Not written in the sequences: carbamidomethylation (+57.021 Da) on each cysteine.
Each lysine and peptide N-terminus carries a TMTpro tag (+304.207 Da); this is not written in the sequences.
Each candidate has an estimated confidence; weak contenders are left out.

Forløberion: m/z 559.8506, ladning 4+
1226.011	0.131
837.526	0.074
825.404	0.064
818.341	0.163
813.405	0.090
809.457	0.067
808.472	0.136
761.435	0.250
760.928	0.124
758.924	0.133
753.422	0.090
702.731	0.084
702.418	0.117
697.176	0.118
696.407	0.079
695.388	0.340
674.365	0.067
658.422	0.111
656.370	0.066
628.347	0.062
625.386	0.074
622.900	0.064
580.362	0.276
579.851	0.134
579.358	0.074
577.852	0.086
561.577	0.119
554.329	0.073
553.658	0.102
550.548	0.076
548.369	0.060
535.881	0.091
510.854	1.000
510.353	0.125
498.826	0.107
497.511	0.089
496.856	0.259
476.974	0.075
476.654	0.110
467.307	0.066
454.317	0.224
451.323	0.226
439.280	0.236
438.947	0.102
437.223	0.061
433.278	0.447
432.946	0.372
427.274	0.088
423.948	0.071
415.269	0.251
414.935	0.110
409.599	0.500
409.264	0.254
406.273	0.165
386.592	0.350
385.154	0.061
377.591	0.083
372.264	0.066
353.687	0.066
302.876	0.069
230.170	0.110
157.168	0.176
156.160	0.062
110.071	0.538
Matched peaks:
110.071 imm. H
386.592 b5+++
439.280 b7+++
451.323 y1
454.317 b3++
476.974 b8+++
510.854 b4++
580.362 y2
622.900 b6++
658.422 b7++
695.388 y3
808.472 y4
Best hit: KLGIHSALLDEK, probability 0.99
Precursor mass error: -1.8 ppm; Backbone bonds with an ion: 9 of 11; From protein: Glutaredoxin-related protein 5, mitochondrial (GLRX5, Q86SX6); Protein positions: 140-151; Organism: Homo sapiens; Residues the ladder does not order: K1-G3

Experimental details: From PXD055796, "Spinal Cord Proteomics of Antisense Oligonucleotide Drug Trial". Organism(s): Homo sapiens. Experimental condition: run type: fraction series; material: spinal cord tissue; extract: high-pH reversed-phase peptide fraction; fraction: 25. Enzyme: trypsin. Mass spectrometer: Orbitrap Astral. Fragmentation method: HCD.